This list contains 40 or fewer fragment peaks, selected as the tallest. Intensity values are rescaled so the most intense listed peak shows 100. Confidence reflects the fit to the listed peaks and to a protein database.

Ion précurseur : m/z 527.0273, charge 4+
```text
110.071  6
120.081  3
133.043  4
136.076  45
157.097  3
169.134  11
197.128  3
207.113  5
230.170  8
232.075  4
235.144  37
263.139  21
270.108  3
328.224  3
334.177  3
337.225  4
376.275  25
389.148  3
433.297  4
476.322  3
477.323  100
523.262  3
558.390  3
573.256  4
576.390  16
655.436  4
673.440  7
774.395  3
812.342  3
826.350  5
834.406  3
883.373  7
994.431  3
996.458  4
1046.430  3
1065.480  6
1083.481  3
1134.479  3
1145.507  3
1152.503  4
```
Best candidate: VYAC(+57.02)EVTHQGLSSPVTK(+229.16)
Probability: 90%
Alternatives: -
Mass error: -1.2 ppm; Intensity explained: 81%; Bonds covered: 7 of 16
Annotated peaks:
y2: 477.323
Imm-Y: 136.076
a2: 235.144
y1: 376.275
b2: 263.139
y3: 576.390
int(PV-CO): 169.134
tag ion: 230.170
y4: 673.440
Imm-H: 110.071
y4^2+: 337.225
Imm-C(cam): 133.043
b10^2+: 573.256
int(AC(+57.02)): 232.075
y4-H2O: 655.436
int(PV): 197.128
int(C(+57.02)EV): 389.148
b3: 334.177
b10: 1145.507
y4-H2O^2+: 328.224

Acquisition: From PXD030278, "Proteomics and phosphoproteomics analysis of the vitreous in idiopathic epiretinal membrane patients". The sample was prepared from Homo sapiens. Proteins were proteolysed with trypsin. MS instrument: Orbitrap Exploris 480 | fragmentation: HCD.